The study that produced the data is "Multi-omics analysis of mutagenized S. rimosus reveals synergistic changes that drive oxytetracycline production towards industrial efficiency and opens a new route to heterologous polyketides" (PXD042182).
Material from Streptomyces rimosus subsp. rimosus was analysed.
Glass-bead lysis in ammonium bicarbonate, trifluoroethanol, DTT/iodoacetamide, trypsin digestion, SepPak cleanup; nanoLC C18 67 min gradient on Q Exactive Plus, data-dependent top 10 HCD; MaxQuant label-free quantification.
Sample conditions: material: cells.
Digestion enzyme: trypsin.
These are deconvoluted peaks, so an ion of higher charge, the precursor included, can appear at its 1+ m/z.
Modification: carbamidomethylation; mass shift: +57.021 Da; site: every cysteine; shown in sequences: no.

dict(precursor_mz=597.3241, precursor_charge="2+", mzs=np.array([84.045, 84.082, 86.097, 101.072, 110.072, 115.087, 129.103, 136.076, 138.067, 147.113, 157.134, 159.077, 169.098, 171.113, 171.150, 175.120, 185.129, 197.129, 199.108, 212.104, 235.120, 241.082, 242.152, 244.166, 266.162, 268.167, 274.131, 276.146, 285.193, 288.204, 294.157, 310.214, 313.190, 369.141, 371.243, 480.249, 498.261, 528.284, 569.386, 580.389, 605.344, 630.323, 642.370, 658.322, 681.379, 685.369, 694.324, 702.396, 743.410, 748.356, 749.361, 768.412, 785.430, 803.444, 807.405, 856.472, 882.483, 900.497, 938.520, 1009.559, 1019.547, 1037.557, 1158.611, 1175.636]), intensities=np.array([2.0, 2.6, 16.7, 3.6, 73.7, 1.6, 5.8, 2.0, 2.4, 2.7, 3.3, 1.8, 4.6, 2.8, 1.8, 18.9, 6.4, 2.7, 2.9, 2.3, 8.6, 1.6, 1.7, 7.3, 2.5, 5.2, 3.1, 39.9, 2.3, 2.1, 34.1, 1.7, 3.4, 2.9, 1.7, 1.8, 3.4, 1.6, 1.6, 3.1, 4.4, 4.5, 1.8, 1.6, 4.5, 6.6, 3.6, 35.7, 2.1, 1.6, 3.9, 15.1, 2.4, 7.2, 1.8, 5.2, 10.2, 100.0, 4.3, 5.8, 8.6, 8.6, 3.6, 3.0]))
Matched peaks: Imm-L/I = 86.097, Imm-H = 110.072, a2 = 129.103, Imm-Y = 136.076, PT-CO internal = 171.113, y1 = 175.120, PT internal = 199.108, HP internal = 235.120, a3 = 266.162, b3-H2O = 276.146, y2 = 288.204, b3 = 294.157, PPGYL internal = 528.284, y5 = 605.344, y6-NH3 = 685.369, y6 = 702.396, y7-H2O = 785.430, y7 = 803.444, y8-H2O = 882.483, y8 = 900.497, y9 = 1037.557
Top candidate: GVHPTPPGYLR 99%
Modifications: none | Formula: C55H84N16O14 | Calculated mass: 1192.6353 Da | Mass error: -1.4 ppm | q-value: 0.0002 | Protein match: Putrescine aminotransferase (patA1, A0ABY3YVX3) | Position in protein: 209-219 | Organism: Streptomyces rimosus | Observed mass: 1192.634 Da